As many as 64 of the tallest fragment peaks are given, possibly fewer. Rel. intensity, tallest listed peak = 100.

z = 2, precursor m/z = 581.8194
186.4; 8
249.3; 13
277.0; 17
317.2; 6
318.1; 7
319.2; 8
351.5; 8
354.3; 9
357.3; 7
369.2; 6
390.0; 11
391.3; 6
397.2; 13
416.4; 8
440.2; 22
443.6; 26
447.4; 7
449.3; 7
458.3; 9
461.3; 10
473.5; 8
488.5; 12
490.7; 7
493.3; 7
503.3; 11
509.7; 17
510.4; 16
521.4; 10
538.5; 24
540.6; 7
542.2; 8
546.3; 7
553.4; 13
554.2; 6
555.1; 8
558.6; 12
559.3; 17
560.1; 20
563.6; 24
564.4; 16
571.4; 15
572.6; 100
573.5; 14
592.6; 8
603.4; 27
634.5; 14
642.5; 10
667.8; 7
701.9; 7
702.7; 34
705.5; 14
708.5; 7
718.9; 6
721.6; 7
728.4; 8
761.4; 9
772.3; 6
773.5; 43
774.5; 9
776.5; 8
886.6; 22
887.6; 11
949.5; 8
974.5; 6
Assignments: 572.6 parent-H2O++ | 773.5 y7+ | 702.7 y6+ | 603.4 y5+ | 886.6 y8+ | 277.0 b2+ | 249.3 a2+ | 488.5 y4+ | 887.6 y8+ iso1 | 461.3 b4+ | 774.5 y7+ iso1 | 728.4 b7-H2O+ | 318.1 y2+
Candidate peptides: {"FELAVDAVHR[Label:13C(6)]": "95%"}
Modifications: a heavy SILAC label on R10 | Formula: C46[13C]6H81N15O15 | Precursor mass error: +0.4 ppm | Matched intensity: 36% | Cleavages seen: 6 of 9 | Source protein: Ataxin-2-like protein (Atxn2l, Q7TQH0) | Residues: 154-163 | Protein's organism: Mus musculus

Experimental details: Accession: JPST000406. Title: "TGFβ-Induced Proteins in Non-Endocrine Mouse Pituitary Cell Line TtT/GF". The specimen is from Mus musculus. Recorded for this sample: strain: TtT/GF; material: cultured cells; silac mix: vehicle (light) and TGFβ (heavy); fraction: fraction 9. Proteins were subjected to digestion with trypsin. Instrument = LTQ Orbitrap. Fragments were measured at unit resolution, so match them within 0.5 m/z.